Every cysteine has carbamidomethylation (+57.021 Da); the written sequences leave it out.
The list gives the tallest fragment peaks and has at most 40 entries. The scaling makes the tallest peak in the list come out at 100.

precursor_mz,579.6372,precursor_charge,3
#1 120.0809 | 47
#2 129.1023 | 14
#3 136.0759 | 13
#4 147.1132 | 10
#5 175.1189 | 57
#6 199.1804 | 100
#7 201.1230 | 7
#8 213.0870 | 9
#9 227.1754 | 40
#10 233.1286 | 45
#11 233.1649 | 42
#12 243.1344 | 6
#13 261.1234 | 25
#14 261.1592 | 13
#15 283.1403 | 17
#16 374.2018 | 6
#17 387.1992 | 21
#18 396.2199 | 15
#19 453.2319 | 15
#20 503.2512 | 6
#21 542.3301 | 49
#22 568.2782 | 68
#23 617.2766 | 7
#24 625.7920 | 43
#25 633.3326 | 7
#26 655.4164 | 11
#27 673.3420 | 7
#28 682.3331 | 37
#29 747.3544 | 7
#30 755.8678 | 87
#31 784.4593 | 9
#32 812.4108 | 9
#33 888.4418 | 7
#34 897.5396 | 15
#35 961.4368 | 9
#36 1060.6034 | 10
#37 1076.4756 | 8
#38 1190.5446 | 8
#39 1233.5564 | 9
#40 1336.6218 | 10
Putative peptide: IIFIDTENTFRPDR
Probability correct: 99%
Molecular formula: C78H121N21O24 | Mass error: +0.3 ppm | Intensity explained: 67% | Backbone bonds with an ion: 8 of 13 | Neutral mass: 1735.890 Da | Residues the ladder does not order: T6-E7, N8-R11, P12-D13
Identified fragments:
175.1189 → y1
387.1992 → y3
453.2319 → y7^2
568.2782 → y9^2
625.7920 → y10^2
682.3331 → y11^2
755.8678 → y12^2
812.4108 → y13^2
227.1754 → b2
673.3420 → y5-NH3
1233.5564 → y10-NH3
617.2766 → y10-NH3^2
747.3544 → y12-NH3^2
199.1804 → a2
213.0870 → internal PD
233.1649 → internal IF-CO
261.1592 → internal IF
120.0809 → imm. F

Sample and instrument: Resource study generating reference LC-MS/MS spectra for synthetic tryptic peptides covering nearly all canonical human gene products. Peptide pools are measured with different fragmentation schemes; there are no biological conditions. Sample details: run type: standard. Peptide fragmentation: HCD. No biological sample was used; the peptides were synthesised.